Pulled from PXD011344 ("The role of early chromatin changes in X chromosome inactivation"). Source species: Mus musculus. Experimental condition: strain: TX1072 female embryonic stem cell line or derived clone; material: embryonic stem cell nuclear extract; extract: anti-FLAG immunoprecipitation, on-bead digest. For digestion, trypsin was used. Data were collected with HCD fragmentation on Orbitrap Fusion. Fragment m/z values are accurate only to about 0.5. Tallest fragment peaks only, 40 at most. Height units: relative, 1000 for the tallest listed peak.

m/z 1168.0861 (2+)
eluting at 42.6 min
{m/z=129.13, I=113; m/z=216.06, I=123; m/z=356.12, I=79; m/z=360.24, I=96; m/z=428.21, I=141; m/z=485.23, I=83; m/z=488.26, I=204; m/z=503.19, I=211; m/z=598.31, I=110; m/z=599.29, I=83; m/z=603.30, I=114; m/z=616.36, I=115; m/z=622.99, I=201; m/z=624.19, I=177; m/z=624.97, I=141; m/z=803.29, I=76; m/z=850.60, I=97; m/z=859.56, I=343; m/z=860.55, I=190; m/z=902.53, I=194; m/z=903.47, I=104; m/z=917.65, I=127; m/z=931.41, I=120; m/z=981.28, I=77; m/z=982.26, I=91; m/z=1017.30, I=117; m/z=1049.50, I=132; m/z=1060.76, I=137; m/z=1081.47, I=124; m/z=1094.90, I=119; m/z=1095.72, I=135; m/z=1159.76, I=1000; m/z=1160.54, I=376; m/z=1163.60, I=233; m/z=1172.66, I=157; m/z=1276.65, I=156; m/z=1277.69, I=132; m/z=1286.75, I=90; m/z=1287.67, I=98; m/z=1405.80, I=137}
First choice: SQSAEIWEKLNFGNKDQNVK 99%
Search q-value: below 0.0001
Protein's organism: Mus musculus
Neutral mass: 2334.158 Da
Order taken from the database: S1-Q2, W7-E8, G13-N14, N18-K20
Peak assignments: y1-H2O (129.13); b2 (216.06); b4-H2O (356.12); y3 (360.24); b5-H2O (485.23); y4 (488.26); b5 (503.19); b6-H2O (598.31); y5 (603.30); b6 (616.36); b14^2+ (803.29); y8 (902.53); y8 isotope (903.47); b8 (931.41); y16^2+ (981.28); y17^2+ (1017.30); y9 (1049.50); y18^2+ (1060.76); y10 (1163.60); b10 (1172.66); y11 (1276.65); y11 isotope (1277.69); b11 (1286.75)